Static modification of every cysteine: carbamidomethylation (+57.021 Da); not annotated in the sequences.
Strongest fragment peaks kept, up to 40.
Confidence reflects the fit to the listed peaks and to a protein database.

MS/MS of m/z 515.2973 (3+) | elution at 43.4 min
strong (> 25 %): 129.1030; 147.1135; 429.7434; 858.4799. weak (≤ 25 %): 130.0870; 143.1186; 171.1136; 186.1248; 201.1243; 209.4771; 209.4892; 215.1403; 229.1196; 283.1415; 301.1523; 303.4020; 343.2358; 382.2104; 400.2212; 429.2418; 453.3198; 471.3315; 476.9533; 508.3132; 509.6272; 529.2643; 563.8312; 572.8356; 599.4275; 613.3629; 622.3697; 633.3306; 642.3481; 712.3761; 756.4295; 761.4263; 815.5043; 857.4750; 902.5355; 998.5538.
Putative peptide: DGKVEISSEKKPVK [0.99]
Formula: C67H118N18O23
Error: +5.4 ppm
Matched intensity: 61%
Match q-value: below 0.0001
Observed mass: 1542.870 Da
Stretches of unproven order: G2-K3, S8-E9, P12-V13
Fragment ions: {"y_1": 147.1135, "y_3": 343.2358, "y_4": 471.3315, "y_5": 599.4275, "y_7": 815.5043, "y_8": 902.5355, "y_9++": 508.3132, "y_10++": 572.8356, "y_11++": 622.3697, "y_13+++": 476.9533, "b_3": 301.1523, "b_4": 400.2212, "b_5": 529.2643, "b_6": 642.3481, "y_1-H2O": 129.1030, "y_1-NH3": 130.0870, "y_4-H2O": 453.3198, "y_10-H2O++": 563.8312, "y_11-H2O++": 613.3629, "b_3-H2O": 283.1415, "b_4-H2O": 382.2104, "precursor-NH3+++": 509.6272}

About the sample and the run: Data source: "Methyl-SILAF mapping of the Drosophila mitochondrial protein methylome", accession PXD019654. Organism of origin: Drosophila melanogaster. Proteolytic enzyme: trypsin. Ions fragmented via HCD.